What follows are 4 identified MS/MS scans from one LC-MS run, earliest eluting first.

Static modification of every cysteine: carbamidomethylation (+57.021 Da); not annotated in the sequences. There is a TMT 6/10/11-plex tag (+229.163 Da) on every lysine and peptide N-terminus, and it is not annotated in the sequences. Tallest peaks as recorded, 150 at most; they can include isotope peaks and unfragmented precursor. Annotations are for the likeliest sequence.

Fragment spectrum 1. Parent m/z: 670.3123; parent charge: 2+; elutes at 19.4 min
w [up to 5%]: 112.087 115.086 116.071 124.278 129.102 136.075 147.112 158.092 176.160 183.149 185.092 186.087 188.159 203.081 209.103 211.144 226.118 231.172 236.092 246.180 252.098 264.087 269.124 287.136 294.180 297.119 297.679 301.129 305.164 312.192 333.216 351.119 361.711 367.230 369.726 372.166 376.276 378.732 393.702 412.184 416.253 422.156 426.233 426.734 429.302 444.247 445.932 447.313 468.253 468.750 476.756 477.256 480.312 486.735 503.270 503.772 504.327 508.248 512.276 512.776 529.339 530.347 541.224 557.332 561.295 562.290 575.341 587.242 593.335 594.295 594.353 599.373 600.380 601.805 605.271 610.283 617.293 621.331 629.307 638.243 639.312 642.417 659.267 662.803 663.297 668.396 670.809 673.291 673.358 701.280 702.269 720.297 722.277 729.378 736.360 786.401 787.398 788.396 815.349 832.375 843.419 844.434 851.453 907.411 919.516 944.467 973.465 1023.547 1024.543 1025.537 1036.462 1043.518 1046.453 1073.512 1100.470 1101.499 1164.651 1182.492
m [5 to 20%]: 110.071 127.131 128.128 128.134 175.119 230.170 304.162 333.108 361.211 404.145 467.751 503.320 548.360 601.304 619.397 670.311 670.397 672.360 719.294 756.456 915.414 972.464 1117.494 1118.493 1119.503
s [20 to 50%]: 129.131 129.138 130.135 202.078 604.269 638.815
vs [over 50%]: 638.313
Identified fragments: 175.119 = y1, 304.162 = y2, 604.269 = y5, 719.294 = y6, 832.375 = y7, 361.211 = b1, 508.248 = b2, 621.331 = b3, 736.360 = b4, 907.411 = b6, 1036.462 = b7, 158.092 = y1-NH3, 287.136 = y2-NH3, 587.242 = y5-NH3, 701.280 = y6-H2O, 702.269 = y6-NH3, 815.349 = y7-NH3, 915.414 = y8-CH4SO, 444.247 = b2-CH4SO, 557.332 = b3-CH4SO, 672.360 = b4-CH4SO, 729.378 = b5-CH4SO, 843.419 = b6-CH4SO, 972.464 = b7-CH4SO, 333.216 = a1, 593.335 = a3, 638.313 = parent-CH4SO++, 670.311 = parent++, 112.087 = immonium R-NH3, 230.170 = tag ion, 127.131 = reporter, 128.128 = reporter, 128.134 = reporter, 129.131 = reporter, 129.138 = reporter, 130.135 = reporter, 231.172 = tag ion M+1, 305.164 = y2 M+1, 605.271 = y5 M+1, 638.815 = parent-CH4SO++ M+1, 639.312 = parent-CH4SO++ M+2, 670.809 = parent++ M+1, 673.358 = b4-CH4SO M+1, 720.297 = y6 M+1, 973.465 = b7-CH4SO M+1
Candidates, best first:
1) MM[Oxidation]IN[Deamidated]GNEER (confident)

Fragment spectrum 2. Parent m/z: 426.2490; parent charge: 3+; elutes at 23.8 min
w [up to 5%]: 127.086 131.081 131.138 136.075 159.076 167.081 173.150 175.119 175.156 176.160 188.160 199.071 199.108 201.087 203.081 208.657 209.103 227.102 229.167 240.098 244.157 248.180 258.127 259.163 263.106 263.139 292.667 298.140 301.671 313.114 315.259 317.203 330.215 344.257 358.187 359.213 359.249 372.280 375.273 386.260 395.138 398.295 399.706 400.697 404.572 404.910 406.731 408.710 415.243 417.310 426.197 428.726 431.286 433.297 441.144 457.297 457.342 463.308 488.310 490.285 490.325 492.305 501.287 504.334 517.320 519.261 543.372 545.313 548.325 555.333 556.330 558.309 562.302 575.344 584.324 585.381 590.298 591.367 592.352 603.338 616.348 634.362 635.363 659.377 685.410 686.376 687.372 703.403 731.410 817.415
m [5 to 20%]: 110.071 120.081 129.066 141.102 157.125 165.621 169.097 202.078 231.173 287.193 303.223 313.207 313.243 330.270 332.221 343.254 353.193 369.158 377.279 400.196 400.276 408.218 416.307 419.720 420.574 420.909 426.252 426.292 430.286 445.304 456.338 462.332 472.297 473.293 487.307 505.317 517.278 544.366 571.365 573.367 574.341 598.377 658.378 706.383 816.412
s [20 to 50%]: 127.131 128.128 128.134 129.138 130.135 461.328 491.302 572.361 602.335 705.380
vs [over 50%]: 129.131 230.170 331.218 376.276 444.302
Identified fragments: 376.276 = y1, 491.302 = y2, 574.341 = y3, 705.380 = y4, 353.193 = y4++, 331.218 = b1, 444.302 = b2, 572.361 = b3, 703.403 = b4, 359.249 = y1-NH3, 473.293 = y2-H2O, 556.330 = y3-H2O, 687.372 = y4-H2O, 816.412 = y5-NH3, 408.218 = y5-H2O++, 408.710 = y5-NH3++, 555.333 = b3-NH3, 686.376 = b4-NH3, 303.223 = a1, 416.307 = a2, 544.366 = a3, 420.574 = parent-NH3+++, 426.252 = parent+++, 199.071 = internal T[Dehydrated]D, 230.170 = tag ion, 127.131 = reporter, 128.128 = reporter, 128.134 = reporter, 129.131 = reporter, 129.138 = reporter, 130.135 = reporter, 131.138 = reporter, 231.173 = tag ion M+1, 332.221 = b1 M+1, 377.279 = y1 M+1, 417.310 = a2 M+1, 420.909 = parent-NH3+++ M+1, 445.304 = b2 M+1, 492.305 = y2 M+1, 573.367 = b3 M+1, 575.344 = y3 M+1, 706.383 = y4 M+1, 817.415 = y5-NH3 M+1
Candidates, best first:
1) TLQMT[Dehydrated]DK (probable)

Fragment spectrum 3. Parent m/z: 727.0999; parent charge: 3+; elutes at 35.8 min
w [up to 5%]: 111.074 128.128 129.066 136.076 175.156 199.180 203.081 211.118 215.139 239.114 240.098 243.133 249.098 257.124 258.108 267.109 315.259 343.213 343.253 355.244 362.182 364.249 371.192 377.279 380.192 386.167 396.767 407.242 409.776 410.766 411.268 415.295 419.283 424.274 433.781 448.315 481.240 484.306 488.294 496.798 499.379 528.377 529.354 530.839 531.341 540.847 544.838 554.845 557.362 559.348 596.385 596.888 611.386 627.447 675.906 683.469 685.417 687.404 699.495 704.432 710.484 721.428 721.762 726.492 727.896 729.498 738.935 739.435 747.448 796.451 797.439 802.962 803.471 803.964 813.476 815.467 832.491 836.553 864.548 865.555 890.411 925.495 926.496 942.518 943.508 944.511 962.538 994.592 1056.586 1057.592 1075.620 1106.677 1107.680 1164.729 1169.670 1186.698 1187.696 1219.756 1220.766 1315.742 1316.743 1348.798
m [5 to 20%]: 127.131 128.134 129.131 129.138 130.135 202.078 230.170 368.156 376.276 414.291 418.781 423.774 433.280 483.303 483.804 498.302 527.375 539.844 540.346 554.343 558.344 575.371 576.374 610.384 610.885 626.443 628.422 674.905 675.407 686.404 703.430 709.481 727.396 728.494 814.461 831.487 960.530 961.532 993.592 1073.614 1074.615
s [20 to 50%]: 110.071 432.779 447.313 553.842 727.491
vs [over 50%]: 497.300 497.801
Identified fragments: 376.276 = y1, 447.313 = y2, 575.371 = y3, 703.430 = y4, 831.487 = y5, 960.530 = y6, 1073.614 = y7, 1186.698 = y8, 1315.742 = y9, 343.253 = b1, 414.291 = b2, 527.375 = b3, 626.443 = b4, 864.548 = b6, 432.779 = b6++, 993.592 = b7, 497.300 = b7++, 1106.677 = b8, 553.842 = b8++, 1219.756 = b9, 610.384 = b9++, 1348.798 = b10, 674.905 = b10++, 738.935 = b11++, 802.962 = b12++, 557.362 = y3-H2O, 558.344 = y3-NH3, 685.417 = y4-H2O, 686.404 = y4-NH3, 814.461 = y5-NH3, 942.518 = y6-H2O, 943.508 = y6-NH3, 1056.586 = y7-NH3, 1169.670 = y8-NH3, 709.481 = b5-H2O, 423.774 = b6-H2O++, 488.294 = b7-H2O++, 544.838 = b8-H2O++, 315.259 = a1, 499.379 = a3, 836.553 = a6, 721.428 = parent-NH3+++, 211.118 = internal TH-CO, 215.139 = internal EI-CO, 239.114 = internal TH, 240.098 = internal EQ-H2O, 243.133 = internal EI, 249.098 = internal HE-H2O, 257.124 = internal QQ, 258.108 = internal EQ, 267.109 = internal HE, 362.182 = internal HEI-H2O, 368.156 = internal THE, 371.192 = internal IEQ, 380.192 = internal HEI, 386.167 = internal EQQ, 481.240 = internal THEI, 110.071 = immonium H, 230.170 = tag ion, 127.131 = reporter, 128.128 = reporter, 128.134 = reporter, 129.131 = reporter, 129.138 = reporter, 130.135 = reporter, 111.074 = immonium H M+1, 377.279 = y1 M+1, 415.295 = b2 M+1, 424.274 = b6-H2O++ M+1, 433.280 = b6++ M+1, 433.781 = b6++ M+2, 448.315 = y2 M+1, 497.801 = b7++ M+1, 498.302 = b7++ M+2, 528.377 = b3 M+1, 554.343 = b8++ M+1, 554.845 = b8++ M+2, 559.348 = y3-NH3 M+1, 576.374 = y3 M+1, 610.885 = b9++ M+1, 611.386 = b9++ M+2, 627.447 = b4 M+1, 675.407 = b10++ M+1, 675.906 = b10++ M+2, 687.404 = y4-NH3 M+1, 704.432 = y4 M+1, 710.484 = b5-H2O M+1, 721.762 = parent-NH3+++ M+1, 739.435 = b11++ M+1, 803.471 = b12++ M+1, 815.467 = y5-NH3 M+1, 832.491 = y5 M+1, 865.555 = b6 M+1, 944.511 = y6-NH3 M+1, 961.532 = y6 M+1, 962.538 = y6 M+2, 994.592 = b7 M+1, 1057.592 = y7-NH3 M+1, 1074.615 = y7 M+1, 1075.620 = y7 M+2, 1107.680 = b8 M+1, 1187.696 = y8 M+1, 1220.766 = b9 M+1, 1316.743 = y9 M+1
Candidates, best first:
1) IAIVTHEIIEQQQAK (confident)

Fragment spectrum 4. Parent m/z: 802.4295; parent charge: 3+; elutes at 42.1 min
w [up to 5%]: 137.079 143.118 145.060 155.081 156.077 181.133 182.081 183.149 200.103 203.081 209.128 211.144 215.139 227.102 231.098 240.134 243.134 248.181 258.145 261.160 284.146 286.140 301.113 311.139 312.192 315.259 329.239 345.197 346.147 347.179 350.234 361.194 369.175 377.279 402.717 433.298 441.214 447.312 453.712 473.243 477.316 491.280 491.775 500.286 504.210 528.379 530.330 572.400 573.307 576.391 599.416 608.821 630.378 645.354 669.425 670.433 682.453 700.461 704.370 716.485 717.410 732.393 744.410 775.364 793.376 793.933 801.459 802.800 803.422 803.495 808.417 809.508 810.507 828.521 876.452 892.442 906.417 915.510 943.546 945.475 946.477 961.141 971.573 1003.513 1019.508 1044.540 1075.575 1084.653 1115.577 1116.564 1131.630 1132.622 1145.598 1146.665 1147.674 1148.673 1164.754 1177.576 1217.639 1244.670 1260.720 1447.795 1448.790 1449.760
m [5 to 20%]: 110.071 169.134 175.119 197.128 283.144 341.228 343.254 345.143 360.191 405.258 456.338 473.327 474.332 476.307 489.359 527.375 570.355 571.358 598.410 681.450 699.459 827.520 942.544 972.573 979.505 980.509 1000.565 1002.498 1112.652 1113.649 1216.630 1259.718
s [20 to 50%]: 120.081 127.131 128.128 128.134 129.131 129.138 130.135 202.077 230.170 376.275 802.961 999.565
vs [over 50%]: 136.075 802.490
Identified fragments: 175.119 = y1, 209.128 = y3++, 530.330 = y4, 645.354 = y5, 808.417 = y6, 945.475 = y7, 473.243 = y7++, 1002.498 = y8, 1115.577 = y9, 1216.630 = y10, 608.821 = y10++, 329.239 = b1, 476.307 = b2, 630.378 = b4, 717.410 = b5, 979.505 = b7, 312.192 = internal PIT, 504.210 = internal PGSFD, 110.071 = immonium H, 120.081 = immonium F, 136.075 = immonium Y, 230.170 = tag ion, 127.131 = reporter, 128.128 = reporter, 128.134 = reporter, 129.131 = reporter, 129.138 = reporter, 130.135 = reporter, 137.079 = immonium Y M+1, 946.477 = y7 M+1, 980.509 = b7 M+1, 1217.639 = y10 M+1
Candidates, best first:
1) VFPGSFDPITLGHYDIIER (confident)

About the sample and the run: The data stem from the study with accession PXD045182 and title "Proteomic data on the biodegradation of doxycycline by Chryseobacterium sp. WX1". The material is from Chryseobacterium sp. P567. Sample conditions: strain: WX1; material: cells; time: 24 h; medium: doxycycline degradation medium. The proteins underwent trypsin digestion. Instrument = Orbitrap Exploris 480; fragmentation = HCD.